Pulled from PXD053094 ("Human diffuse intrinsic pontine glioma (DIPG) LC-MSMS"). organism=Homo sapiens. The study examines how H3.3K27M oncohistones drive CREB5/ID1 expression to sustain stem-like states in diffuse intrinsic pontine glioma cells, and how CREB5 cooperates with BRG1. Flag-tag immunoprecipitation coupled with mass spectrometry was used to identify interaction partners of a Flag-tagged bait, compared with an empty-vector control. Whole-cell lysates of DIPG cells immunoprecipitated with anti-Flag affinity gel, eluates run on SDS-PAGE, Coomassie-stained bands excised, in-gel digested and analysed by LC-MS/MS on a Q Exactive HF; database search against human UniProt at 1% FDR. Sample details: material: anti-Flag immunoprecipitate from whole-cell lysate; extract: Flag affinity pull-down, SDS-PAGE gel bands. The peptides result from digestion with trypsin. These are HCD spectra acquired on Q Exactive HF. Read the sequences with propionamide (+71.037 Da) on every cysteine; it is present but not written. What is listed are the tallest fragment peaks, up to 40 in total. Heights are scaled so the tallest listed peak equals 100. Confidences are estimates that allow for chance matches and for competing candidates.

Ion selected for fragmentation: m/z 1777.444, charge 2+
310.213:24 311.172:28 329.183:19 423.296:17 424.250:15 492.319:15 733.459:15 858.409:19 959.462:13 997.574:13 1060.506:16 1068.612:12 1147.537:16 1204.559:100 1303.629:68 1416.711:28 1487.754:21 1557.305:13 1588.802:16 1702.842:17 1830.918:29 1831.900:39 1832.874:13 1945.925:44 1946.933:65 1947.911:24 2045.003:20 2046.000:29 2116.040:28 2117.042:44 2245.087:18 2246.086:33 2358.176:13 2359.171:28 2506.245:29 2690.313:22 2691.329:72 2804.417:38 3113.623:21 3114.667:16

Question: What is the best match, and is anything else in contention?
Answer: IQSIPLVIGQFLEAVDQNTAIVGSTTGSNYYVR (99%)

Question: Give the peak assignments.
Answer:
int PLV 310.213
b(3)-H2O 311.172
b(3) 329.183
int IPLV 423.296
b(4)-H2O 424.250
b(7)-H2O 733.459
y(7) 858.409
y(8) 959.462
y(9) 1060.506
y(10) 1147.537
y(11) 1204.559
y(12) 1303.629
y(13) 1416.711
y(14) 1487.754
y(15) 1588.802
y(16) 1702.842
y(17) 1830.918
y(18) 1945.925
y(18) iso1 1946.933
y(19) 2045.003
y(19) iso1 2046.000
y(20) 2116.040
y(20) iso1 2117.042
y(21) 2245.087
y(21) iso1 2246.086
y(22) 2358.176
y(22) iso1 2359.171
y(25) 2690.313

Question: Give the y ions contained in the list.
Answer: y7, y8, y9, y10, y11, y12, y13, y14, y15, y16, y17, y18, y19, y20, y21, y22 and y25.